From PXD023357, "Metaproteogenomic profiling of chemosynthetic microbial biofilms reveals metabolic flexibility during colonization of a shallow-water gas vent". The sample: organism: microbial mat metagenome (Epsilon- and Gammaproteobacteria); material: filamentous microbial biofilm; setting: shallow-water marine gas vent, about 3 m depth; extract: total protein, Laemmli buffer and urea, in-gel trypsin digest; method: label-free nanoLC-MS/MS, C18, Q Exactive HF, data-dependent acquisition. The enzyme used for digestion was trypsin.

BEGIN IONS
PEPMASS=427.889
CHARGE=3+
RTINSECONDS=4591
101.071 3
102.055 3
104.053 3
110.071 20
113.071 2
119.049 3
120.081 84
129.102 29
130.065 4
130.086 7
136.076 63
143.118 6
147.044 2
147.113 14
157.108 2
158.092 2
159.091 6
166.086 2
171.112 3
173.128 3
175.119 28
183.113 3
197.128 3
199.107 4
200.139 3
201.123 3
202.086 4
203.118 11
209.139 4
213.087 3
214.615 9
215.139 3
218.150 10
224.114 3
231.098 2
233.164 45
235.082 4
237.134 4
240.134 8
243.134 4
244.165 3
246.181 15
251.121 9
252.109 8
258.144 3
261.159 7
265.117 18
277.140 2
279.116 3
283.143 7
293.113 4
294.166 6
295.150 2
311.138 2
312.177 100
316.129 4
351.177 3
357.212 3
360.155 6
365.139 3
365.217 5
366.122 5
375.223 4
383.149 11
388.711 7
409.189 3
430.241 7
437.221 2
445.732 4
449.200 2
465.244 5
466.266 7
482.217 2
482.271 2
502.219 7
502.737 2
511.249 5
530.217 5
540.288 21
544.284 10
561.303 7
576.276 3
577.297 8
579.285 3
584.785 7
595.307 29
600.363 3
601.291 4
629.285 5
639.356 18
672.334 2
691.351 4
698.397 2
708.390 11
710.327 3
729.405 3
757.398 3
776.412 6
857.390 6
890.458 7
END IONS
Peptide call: IFMNHVLDHR 0.99
Calculated mass: 1280.6448 Da | Explained intensity: 50%
Peak assignments: {"175.119": "y1", "312.177": "y2", "540.288": "y4", "639.356": "y5", "776.412": "y6", "388.711": "y6²⁺", "890.458": "y7", "445.732": "y7²⁺", "511.249": "y8²⁺", "584.785": "y9²⁺", "261.159": "b2", "157.108": "y1-H2O", "158.092": "y1-NH3", "294.166": "y2-H2O", "295.150": "y2-NH3", "409.189": "y3-H2O", "437.221": "y7-NH3²⁺", "502.737": "y8-NH3²⁺", "576.276": "y9-NH3²⁺", "233.164": "a2", "209.139": "int HV-CO", "224.114": "int NH-CO", "237.134": "int HV", "251.121": "int FM-CO", "252.109": "int NH", "279.116": "int FM", "351.177": "int NHV", "383.149": "int MNH", "465.244": "int HVLD", "482.217": "int MNHV", "530.217": "int FMNH", "104.053": "imm. M", "110.071": "imm. H", "120.081": "imm. F"}